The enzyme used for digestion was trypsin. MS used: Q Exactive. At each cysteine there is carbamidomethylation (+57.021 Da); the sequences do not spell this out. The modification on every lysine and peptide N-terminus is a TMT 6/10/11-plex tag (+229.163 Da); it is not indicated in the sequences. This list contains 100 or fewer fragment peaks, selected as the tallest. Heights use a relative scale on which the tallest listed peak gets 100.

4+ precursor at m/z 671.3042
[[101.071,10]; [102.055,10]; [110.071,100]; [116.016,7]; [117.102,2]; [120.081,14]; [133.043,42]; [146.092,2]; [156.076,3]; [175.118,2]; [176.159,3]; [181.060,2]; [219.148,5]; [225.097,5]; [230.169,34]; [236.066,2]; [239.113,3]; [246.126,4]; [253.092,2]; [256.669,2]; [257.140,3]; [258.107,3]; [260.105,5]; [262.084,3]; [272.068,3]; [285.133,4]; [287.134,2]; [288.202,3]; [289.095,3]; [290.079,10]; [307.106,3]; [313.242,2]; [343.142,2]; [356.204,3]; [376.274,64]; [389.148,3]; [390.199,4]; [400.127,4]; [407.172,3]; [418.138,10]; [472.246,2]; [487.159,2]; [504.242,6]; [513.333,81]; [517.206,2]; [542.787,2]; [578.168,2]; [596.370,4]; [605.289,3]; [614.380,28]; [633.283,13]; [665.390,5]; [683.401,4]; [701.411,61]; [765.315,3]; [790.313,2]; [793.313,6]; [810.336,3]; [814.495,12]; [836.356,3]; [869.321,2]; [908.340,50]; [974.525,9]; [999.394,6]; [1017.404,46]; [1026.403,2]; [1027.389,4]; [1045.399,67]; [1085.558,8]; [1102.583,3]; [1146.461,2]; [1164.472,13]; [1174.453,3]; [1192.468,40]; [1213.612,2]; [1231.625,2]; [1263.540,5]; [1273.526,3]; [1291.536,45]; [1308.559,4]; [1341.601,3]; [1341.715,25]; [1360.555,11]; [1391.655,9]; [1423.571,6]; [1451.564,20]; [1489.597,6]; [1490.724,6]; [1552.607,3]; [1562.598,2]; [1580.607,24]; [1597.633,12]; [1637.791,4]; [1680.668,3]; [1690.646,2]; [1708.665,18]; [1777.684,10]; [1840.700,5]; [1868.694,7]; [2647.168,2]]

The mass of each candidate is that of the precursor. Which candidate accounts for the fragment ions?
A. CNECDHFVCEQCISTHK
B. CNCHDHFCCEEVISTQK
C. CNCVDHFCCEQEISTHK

Chosen: A (CNECDHFVCEQCISTHK).

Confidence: confident
Marked peaks:
376.274 y1
513.333 y2
614.380 y3
701.411 y4
814.495 y5
974.525 y6
1102.583 y7
1231.625 y8
1391.655 y9
1490.724 y10
1637.791 y11
390.199 b1
504.242 b2
633.283 b3
793.313 b4
908.340 b5
1045.399 b6
1192.468 b7
1291.536 b8
1451.564 b9
1580.607 b10
1708.665 b11
1868.694 b12
596.370 y3-H2O
683.401 y4-H2O
1085.558 y7-NH3
542.787 y7-H2O++
1213.612 y8-H2O
1027.389 b6-H2O
1174.453 b7-H2O
1273.526 b8-H2O
1562.598 b10-H2O
1690.646 b11-H2O
1026.403 b14-NH3++
605.289 a3
765.315 a4
1017.404 a6
1164.472 a7
1263.540 a8
1423.571 a9
1552.607 a10
1680.668 a11
1840.700 a12
1341.601 prec++
225.097 DH-CO internal
239.113 TH internal
253.092 DH internal
257.140 HF-CO internal
258.107 EQ internal
260.105 VC internal
262.084 EC-CO internal
272.068 EC-H2O internal
285.133 HF internal
289.095 QC internal
290.079 EC internal
389.148 VCE internal
400.127 CEQ-H2O internal
407.172 FVC internal
418.138 CEQ internal
517.206 VCEQ internal
578.168 CEQC internal
101.071 immonium Q
102.055 immonium E
110.071 immonium H
120.081 immonium F
133.043 immonium C(cam)
230.169 intact tag